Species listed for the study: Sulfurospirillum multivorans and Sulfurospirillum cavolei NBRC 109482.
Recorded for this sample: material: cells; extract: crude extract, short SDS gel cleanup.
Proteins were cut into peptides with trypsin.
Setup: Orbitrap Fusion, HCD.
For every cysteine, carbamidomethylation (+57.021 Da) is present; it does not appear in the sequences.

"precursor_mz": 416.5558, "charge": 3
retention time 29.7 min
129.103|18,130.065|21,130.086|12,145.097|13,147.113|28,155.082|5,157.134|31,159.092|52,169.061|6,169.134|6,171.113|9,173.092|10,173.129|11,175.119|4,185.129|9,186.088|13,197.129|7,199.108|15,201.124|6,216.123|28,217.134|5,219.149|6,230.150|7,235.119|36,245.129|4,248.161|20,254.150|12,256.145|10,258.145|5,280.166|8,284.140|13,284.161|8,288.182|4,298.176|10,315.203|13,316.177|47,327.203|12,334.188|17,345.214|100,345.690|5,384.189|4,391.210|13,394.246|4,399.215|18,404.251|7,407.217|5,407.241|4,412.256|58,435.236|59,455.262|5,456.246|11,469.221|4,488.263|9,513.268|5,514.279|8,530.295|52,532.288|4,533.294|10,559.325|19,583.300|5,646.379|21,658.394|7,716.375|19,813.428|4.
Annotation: y1 at 147.11 | y2 at 248.16 | y3 at 345.21 | y5 at 530.30 | y6 at 716.38 | y7 at 813.43 | y7 2+ at 407.22 | b2 at 235.12 | b3 at 334.19 | b4 at 435.24 | b5 at 532.29 | y1-H2O at 129.10 | y1-NH3 at 130.09 | y2-H2O at 230.15 | y3-H2O at 327.20 | y4-H2O at 455.26 | y4-NH3 at 456.25 | y5-NH3 at 513.27 | b3-H2O at 316.18 | b5-H2O at 514.28 | a4 at 407.24 | internal-PV-CO at 169.13 | internal-TP-CO at 171.11 | internal-VT-CO at 173.13 | internal-GQ at 186.09 | internal-PV at 197.13 | internal-TP at 199.11 | internal-VT at 201.12 | internal-PW-CO at 256.15 | internal-PVT-H2O at 280.17 | internal-PW at 284.14 | internal-PVT at 298.18 | internal-GQPT at 384.19 | internal-PWGQ at 469.22 | imm W at 159.09
Suggested sequence: HPVTPWGQPTK
Confidence in the match: 0.99
Mods: none; Elemental formula: C58H86N16O15; Bonds covered: 8 of 10; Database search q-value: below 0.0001; Protein: Large ribosomal subunit protein uL2 (rplB, A0AA86AND8); Location: 245-255; Neutral mass: 1246.646 Da